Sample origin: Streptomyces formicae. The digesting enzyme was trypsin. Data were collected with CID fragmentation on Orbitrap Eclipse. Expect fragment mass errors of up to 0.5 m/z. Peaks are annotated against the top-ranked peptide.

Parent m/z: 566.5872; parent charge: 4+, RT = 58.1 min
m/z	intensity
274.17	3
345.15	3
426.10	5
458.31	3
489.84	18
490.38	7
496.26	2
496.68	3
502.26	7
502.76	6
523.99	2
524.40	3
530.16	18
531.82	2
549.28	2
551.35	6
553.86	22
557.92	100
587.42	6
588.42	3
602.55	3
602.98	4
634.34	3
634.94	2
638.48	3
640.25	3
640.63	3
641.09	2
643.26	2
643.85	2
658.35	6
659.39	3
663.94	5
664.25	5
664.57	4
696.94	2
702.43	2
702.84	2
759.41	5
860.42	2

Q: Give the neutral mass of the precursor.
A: Result 2262.320 Da; calc: (m/z − 1.00728) × 4.

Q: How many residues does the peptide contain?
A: The peptide is 15 residues long.

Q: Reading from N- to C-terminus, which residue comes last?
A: Residue: arginine (R).

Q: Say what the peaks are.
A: 274.17 y(2), 345.15 y(3), 458.31 y(4), 489.84 b(3)++, 530.16 y(10)++, 587.42 y(5), 588.42 y(5) iso1, 658.35 y(6), 659.39 y(6) iso1, 702.43 b(7)++, 759.41 y(7), 860.42 y(8)

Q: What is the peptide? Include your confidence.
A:
1) [TMTpro]-QIK[TMTpro]PEAQTTAEIAVR (99%)